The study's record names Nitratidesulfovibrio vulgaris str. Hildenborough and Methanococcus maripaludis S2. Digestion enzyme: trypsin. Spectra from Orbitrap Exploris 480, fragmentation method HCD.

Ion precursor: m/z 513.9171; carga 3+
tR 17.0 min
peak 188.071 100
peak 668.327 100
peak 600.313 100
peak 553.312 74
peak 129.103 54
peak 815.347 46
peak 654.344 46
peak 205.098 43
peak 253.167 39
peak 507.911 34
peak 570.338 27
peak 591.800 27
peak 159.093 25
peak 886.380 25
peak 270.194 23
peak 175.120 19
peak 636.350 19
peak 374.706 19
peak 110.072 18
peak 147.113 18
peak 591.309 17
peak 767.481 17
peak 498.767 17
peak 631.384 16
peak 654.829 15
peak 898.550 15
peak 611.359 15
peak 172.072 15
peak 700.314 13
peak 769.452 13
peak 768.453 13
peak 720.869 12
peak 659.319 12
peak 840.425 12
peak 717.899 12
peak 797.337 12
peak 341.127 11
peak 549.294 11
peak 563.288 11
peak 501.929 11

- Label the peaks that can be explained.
  110.07 -> imm(H) | 159.09 -> imm(W) | 175.12 -> b3-H2O++ | 205.10 -> y1 | 253.17 -> b2-NH3 | 270.19 -> b2 | 498.77 -> b9++ | 507.91 -> p-H2O+++ | 553.31 -> b5 | 563.29 -> b10++ | 591.80 -> b11++ | 636.35 -> b6-H2O | 659.32 -> b12-H2O++ | 668.33 -> b12++ | 700.31 -> y5 | 797.34 -> y6-H2O | 815.35 -> y6 | 840.43 -> b8 | 886.38 -> y7

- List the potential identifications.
  LRPADTADREGH[+15.9949]W (confidence 0.90)

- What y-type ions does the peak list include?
  y1, y5, y6 and y7.

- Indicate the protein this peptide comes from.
  MTH1175-like domain family protein (DVU_2108, Q72A89, Nitratidesulfovibrio vulgaris), residues 107 to 119.